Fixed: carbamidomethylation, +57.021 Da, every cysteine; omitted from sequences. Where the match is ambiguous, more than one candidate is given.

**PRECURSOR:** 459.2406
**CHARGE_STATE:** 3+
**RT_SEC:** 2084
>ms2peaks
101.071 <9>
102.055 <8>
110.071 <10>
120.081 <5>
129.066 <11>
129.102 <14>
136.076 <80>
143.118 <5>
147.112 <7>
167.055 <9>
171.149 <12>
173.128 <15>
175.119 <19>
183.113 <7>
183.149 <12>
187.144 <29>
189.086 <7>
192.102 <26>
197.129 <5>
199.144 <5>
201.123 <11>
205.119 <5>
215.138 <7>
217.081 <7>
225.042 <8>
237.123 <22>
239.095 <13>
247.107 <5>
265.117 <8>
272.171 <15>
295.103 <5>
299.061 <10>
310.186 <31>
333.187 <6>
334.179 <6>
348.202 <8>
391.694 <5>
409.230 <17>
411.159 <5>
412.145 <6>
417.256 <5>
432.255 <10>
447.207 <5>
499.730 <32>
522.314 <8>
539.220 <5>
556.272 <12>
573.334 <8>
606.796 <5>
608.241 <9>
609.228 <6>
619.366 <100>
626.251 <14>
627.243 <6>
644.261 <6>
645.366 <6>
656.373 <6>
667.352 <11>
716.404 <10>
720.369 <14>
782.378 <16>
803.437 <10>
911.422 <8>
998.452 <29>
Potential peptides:
* QQGDQSIPIHPR (very high, 99%)
Calculated mass: 1374.7004 Da
Error: -0.3 ppm
Backbone bonds with an ion: 6 of 11
Protein: RAF-like serine/threonine-protein kinase PRAF (PRAF, A0A2R6XIK6)
Protein's organism: Marchantia polymorpha
Observed mass: 1374.700 Da
Order not shown by the fragments: Q1-S6
Labelled peaks: [(101.071, "a1"), (110.071, "immonium H"), (175.119, "y1"), (205.119, "y3²⁺"), (272.171, "y2"), (310.186, "y5²⁺"), (348.202, "internal PIH"), (409.230, "y3"), (411.159, "b4-H2O"), (412.145, "b4-NH3"), (522.314, "y4"), (539.220, "b5-H2O"), (619.366, "y5"), (626.251, "b6-H2O"), (644.261, "b6")]
Probable co-eluting peptide: LSANVVGTR (2+, m/z 458.76): b2 201.123, y3 333.187, y4 432.255, y6 645.366, y7 716.404, y8 803.437

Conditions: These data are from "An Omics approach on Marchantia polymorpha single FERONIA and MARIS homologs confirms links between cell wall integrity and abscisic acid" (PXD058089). Organism of origin: Marchantia polymorpha. Recorded for this sample: run type: fraction series; material: thallus with rhizoids; pooled conditions: Tak-1, Tak-2, Mpfer-1, Mpmri-1; extract: strong cation exchange fractionation; fraction: SCX fraction 7. The protein sample was treated with trypsin for digestion. Data were collected with HCD fragmentation on Q Exactive Plus.